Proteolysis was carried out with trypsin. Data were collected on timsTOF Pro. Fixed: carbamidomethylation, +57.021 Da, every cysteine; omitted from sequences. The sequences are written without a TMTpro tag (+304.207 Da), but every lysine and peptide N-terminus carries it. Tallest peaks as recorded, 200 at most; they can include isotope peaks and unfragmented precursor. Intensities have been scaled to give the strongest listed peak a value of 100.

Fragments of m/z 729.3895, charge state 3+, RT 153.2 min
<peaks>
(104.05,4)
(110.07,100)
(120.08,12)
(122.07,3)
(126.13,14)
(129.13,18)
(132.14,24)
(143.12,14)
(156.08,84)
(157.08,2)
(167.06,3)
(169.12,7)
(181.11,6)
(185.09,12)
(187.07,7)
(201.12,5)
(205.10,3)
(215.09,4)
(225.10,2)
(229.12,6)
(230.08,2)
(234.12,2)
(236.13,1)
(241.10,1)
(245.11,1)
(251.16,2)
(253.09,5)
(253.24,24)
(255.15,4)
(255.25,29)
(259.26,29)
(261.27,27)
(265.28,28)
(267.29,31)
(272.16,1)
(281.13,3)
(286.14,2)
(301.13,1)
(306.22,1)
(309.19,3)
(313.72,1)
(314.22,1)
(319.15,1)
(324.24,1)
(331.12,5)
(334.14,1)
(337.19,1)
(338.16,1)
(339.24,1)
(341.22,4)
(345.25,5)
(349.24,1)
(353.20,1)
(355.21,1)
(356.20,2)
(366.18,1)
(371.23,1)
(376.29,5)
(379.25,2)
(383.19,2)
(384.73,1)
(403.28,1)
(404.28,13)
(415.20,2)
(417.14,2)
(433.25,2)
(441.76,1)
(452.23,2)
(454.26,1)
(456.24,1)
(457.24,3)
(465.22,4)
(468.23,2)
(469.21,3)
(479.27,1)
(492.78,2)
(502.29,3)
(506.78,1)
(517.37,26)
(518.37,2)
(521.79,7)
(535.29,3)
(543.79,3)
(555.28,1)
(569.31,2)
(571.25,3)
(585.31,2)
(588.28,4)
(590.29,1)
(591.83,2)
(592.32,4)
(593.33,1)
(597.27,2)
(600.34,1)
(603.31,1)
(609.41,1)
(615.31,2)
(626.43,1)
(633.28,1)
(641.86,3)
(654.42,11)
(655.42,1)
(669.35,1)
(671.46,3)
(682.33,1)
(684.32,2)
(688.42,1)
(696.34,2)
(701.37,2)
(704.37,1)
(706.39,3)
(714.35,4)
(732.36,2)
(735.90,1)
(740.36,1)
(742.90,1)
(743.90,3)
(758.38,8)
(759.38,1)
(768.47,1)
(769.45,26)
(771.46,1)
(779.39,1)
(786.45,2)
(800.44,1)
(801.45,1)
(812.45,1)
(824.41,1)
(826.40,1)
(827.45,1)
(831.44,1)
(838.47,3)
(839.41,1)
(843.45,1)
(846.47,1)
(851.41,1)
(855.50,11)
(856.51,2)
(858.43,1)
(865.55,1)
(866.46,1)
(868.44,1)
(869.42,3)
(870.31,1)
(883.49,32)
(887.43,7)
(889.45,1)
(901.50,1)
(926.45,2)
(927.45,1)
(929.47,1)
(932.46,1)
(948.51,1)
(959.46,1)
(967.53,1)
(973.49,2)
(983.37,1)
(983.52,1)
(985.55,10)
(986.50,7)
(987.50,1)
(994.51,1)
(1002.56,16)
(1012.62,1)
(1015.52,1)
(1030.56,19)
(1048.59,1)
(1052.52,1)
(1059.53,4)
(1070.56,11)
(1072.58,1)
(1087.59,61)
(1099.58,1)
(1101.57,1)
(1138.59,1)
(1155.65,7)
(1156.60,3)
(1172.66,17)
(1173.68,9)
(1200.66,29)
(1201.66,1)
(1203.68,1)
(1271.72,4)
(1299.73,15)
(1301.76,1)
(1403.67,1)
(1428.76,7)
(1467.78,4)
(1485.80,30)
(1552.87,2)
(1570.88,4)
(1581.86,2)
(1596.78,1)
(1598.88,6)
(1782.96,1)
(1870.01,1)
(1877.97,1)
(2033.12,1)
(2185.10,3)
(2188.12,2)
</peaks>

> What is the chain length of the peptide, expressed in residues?
It has 17 residues.

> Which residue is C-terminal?
Histidine, symbol H.

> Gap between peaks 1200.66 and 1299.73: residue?
The interval measures 99.07 and matches valine (V), residue mass 99.07.

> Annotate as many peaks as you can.
104.05 imm(M); 110.07 imm(H); 120.08 imm(F); 126.13 reporter; 129.13 reporter; 132.14 reporter; 156.08 y1; 201.12 internal TV; 205.10 internal FG; 225.10 internal HD-CO; 229.12 y4^2+; 230.08 internal DN; 253.09 internal HD; 255.15 y2; 334.14 internal MTT; 366.18 internal IHD; 376.29 a1; 404.28 b1; 433.25 b5-H2O^2+; 457.24 y4; 506.78 b6-H2O^2+; 517.37 b2; 518.37 b2 isotope; 535.29 b7-H2O^2+; 588.28 y5; 591.83 b8-H2O^2+; 592.32 b8-NH3^2+; 626.43 a3; 641.86 b9-NH3^2+; 654.42 b3; 655.42 b3 isotope; 701.37 y6; 706.39 b10-NH3^2+; 740.36 y7-H2O; 758.38 y7; 759.38 y7 isotope; 769.45 b4; 826.40 y15-H2O^2+; 855.50 a5; 866.46 b5-NH3; 869.42 y8-H2O; 883.49 b5; 887.43 y8; 986.50 y9; 987.50 y9 isotope; 1030.56 b6; 1070.56 b7-NH3; 1087.59 b7; 1099.58 y10; 1138.59 y11-H2O; 1156.60 y11; 1200.66 b8; 1201.66 b8 isotope; 1299.73 b9; 1428.76 b10; 1467.78 b11-H2O; 1485.80 b11; 1570.88 a12; 1581.86 b12-NH3; 1598.88 b12

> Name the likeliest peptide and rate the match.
{"VIHDNFGIVEGLMTTVH": 0.99}